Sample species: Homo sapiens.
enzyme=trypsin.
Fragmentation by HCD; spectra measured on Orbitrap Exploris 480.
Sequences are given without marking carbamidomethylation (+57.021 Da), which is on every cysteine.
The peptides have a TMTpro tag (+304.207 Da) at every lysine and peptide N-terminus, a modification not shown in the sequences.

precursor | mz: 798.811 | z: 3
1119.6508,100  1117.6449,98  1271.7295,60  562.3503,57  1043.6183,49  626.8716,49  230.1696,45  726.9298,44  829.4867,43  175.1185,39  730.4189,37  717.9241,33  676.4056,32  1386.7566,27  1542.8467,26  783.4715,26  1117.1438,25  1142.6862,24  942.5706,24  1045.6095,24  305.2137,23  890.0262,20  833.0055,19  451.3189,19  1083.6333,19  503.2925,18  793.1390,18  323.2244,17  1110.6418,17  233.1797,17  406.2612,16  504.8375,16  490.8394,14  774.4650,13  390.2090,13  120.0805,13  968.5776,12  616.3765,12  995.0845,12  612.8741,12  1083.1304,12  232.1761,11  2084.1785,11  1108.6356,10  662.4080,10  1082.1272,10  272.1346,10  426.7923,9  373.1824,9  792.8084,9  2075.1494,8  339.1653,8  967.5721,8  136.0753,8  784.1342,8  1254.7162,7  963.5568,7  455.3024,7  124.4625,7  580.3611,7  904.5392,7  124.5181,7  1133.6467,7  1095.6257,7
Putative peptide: not identified
Measured neutral mass: 2393.411 Da